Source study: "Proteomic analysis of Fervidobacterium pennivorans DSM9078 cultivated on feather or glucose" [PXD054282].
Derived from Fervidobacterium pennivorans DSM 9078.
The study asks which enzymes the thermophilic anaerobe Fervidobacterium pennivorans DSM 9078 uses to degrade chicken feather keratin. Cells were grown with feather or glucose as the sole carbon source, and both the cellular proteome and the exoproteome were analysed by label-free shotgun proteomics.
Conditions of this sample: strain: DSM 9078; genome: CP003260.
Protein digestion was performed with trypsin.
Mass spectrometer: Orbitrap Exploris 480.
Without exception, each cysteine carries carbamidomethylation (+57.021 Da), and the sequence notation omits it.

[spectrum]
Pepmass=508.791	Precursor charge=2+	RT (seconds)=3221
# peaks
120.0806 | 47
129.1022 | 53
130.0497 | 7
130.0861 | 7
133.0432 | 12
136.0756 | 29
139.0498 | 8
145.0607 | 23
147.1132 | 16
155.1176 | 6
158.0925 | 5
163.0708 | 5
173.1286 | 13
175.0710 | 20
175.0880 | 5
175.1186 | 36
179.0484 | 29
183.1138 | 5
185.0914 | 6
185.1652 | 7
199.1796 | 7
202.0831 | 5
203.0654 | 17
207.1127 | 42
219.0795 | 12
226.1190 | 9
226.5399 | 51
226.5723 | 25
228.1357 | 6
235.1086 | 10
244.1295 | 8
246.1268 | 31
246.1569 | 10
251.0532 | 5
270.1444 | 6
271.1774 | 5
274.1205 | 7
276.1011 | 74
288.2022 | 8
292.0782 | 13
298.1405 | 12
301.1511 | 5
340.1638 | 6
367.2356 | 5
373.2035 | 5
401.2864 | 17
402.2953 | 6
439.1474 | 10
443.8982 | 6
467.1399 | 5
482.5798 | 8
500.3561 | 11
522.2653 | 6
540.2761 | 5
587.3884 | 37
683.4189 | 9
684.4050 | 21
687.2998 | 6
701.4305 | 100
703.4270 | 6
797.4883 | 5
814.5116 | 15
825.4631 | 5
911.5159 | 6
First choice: DSINSVIIR (0.99)
Modifications: none | Molecular formula: C43H77N13O15 | Monoisotopic mass: 1015.5662 Da | Explained intensity: 32% | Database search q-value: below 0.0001 | From protein: Protein-export membrane protein SecF (secF, H9UE73) | Organism: Fervidobacterium pennivorans | Cleavage: one end was not made by the enzyme
Fragment ions:
701.4305  y6
587.3884  y5
175.1186  y1
684.4050  y6-17
175.0710  a2
401.2864  y3
203.0654  b2
814.5116  y7
298.1405  b3-18
500.3561  y4
683.4189  y6-18
288.2022  y2
271.1774  y2-17
797.4883  y7-17
301.1511  int. NSV
158.0925  y1-17